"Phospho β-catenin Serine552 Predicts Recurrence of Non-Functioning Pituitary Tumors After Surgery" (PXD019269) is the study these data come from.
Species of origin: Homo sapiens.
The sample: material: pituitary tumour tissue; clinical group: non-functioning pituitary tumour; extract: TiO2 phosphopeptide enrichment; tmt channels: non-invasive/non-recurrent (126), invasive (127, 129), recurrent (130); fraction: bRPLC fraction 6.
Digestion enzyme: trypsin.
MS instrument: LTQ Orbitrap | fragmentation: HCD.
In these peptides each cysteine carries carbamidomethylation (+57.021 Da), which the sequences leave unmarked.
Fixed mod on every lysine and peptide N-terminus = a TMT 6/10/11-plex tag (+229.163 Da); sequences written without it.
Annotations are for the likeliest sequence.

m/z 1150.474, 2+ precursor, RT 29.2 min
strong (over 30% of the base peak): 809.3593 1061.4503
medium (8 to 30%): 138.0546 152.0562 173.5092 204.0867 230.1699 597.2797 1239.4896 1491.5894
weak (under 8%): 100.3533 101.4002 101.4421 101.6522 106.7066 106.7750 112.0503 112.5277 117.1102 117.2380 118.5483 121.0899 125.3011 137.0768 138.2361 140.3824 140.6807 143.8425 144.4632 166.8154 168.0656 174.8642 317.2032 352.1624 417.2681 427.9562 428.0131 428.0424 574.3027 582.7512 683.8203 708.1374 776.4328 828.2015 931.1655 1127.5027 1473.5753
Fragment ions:
809.3593,y6+
1061.4503,b7+
597.2797,y4+
230.1699,cleaved tag
1239.4896,y10+
1491.5894,b11+
317.2032,b1+
574.3027,b3+
417.2681,a2+
1473.5753,b11-H2O+
Proposed sequence: SQENEEDGEEDPDRYVC - fair
Neutral mass: 2298.933 Da